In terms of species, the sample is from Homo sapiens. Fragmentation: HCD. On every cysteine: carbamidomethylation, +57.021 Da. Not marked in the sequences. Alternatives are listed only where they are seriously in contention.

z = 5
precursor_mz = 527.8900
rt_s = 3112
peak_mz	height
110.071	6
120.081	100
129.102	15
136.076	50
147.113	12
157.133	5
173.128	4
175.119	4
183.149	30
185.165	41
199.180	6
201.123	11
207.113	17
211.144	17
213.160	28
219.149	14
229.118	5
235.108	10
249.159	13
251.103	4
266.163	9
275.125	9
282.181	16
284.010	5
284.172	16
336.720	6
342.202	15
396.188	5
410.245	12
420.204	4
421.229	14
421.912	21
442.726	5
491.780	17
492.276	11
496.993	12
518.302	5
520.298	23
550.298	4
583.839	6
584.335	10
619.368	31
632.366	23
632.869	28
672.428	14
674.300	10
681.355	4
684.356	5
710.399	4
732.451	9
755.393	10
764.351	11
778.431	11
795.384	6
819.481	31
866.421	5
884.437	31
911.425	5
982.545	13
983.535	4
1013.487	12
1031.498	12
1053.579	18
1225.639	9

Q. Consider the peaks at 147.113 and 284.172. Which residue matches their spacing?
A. Gap of 137.059 observed, consistent with residue mass 137.059 for histidine (H).

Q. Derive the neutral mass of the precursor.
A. The neutral mass is 2634.414 Da, from (m/z − 1.00728) × 5.

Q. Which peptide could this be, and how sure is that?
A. IVEPLSKEEAEFPIAYSIVVHHK
Match confidence: 99%

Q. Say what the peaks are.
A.
y1 147.113
y2 284.172
y3 421.229
y4 520.298
y5 619.368
y6 732.451
y7 819.481
y7++ 410.245
y8 982.545
y8++ 491.780
y9 1053.579
y10++ 583.839
y11++ 632.366
y11+++ 421.912
b2 213.160
b3 342.202
b11 1225.639
y1-H2O 129.102
y2-H2O 266.163
a2 185.165
int(LS-CO) 173.128
int(PL-CO) 183.149
int(LS) 201.123
int(AY-CO) 207.113
int(PL) 211.144
int(VE) 229.118
int(AY) 235.108
int(YS) 251.103
int(HH) 275.125
int(PIA) 282.181
int(PLSKEE) 684.356
immonium H 110.071
immonium F 120.081
immonium Y 136.076
y11++ M+1 632.869

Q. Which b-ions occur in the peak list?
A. b2, b3 and b11.

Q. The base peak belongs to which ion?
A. Assignment for m/z 120.081: immonium F, i.e. the immonium ion of phenylalanine.